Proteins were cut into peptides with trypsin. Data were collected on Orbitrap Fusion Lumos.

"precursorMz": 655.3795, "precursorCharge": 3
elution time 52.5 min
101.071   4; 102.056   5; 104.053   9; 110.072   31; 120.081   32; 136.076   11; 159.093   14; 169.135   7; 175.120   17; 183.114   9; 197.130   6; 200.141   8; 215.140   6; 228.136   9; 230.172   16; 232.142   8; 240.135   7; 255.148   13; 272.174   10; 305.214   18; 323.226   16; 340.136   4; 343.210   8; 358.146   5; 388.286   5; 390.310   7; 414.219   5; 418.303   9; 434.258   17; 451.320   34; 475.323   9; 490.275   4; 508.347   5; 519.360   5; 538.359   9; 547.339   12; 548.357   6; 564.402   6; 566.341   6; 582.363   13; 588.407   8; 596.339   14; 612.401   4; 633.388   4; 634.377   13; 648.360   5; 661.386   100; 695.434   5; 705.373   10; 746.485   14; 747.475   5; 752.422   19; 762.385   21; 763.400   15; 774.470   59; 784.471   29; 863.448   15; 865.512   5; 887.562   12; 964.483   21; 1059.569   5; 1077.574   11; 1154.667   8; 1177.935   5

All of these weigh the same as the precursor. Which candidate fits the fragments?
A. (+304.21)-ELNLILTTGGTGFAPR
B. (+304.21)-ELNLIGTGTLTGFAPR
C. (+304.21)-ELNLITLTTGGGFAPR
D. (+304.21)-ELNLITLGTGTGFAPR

Selected: A, (+304.21)-ELNLILTTGGTGFAPR.

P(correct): 99%
Fragment ions:
* 661.386 = b3
* 774.470 = b4
* 120.081 = imm(F)
* 762.385 = y8
* 964.483 = y10
* 305.214 = intact tag
* 175.120 = y1
* 434.258 = b1
* 863.448 = y9
* 255.148 = y2-NH3
* 887.562 = b5
* 547.339 = b2
* 1077.574 = y11
* 272.174 = y2
* 705.373 = y7
* 228.136 = internal LN
* 343.210 = y3
* 200.141 = internal LN-CO
* 215.140 = internal LT
* 197.130 = internal LT-H2O
* 1059.569 = y11-H2O
* 102.056 = imm(E)
* 633.388 = a3
* 490.275 = y4